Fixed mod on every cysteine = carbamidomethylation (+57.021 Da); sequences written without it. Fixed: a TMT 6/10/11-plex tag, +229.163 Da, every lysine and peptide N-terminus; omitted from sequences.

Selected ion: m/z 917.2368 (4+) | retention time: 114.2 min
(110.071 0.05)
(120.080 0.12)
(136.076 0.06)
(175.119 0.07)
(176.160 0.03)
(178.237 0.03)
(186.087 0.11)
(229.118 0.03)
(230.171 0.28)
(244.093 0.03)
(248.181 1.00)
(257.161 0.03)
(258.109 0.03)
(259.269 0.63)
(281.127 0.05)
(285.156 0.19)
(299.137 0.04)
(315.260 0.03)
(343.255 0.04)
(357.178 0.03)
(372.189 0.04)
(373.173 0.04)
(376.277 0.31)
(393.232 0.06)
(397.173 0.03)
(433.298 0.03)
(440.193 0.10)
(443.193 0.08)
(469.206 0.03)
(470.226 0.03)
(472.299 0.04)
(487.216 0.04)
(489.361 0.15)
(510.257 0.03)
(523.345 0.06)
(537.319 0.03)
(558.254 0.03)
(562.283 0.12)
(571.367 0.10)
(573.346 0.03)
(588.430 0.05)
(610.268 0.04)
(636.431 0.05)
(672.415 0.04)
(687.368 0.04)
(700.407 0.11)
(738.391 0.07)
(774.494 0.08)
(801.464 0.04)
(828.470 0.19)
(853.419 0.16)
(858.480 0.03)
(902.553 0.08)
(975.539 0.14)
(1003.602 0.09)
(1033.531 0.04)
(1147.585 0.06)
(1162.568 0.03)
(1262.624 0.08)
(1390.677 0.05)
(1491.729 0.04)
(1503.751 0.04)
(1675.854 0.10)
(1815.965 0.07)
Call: EIVEQFGDDQLDAFVAGIGTGGTITGAGEVLK (0.90)
Mods: only the fixed ones; Chemical formula: C157[13C]8H263N37[15N]2O54; Error: -1.7 ppm; Intensity explained: 36%; Bond coverage: 15 of 31; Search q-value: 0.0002; Protein's organism: Bacillus subtilis; Observed mass: 3664.918 Da; Order taken from the database: E1-I2, G7-D8, D12-I24, G26-A27, G28-E29
Assignments:
120.080 → F immonium
186.087 → int(GAG)
230.171 → tag ion
258.109 → int(AGE)
357.178 → int(VEQ)
376.277 → y1
472.299 → b2
489.361 → y2
571.367 → b3
588.430 → y3
672.415 → a4
700.407 → b4
774.494 → y5
828.470 → b5
902.553 → y7
975.539 → b6
1003.602 → y8
1147.585 → b8
1262.624 → b9
1390.677 → b10
1503.751 → b11

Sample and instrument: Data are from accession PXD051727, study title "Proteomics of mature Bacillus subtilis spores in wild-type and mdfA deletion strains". Derived from Bacillus subtilis PY79. Experimental condition: strain: PY79; material: mature spores; extract: high pH reversed-phase peptide fraction; fraction: 4. Proteolysis was carried out with trypsin. Data acquired on Orbitrap Fusion.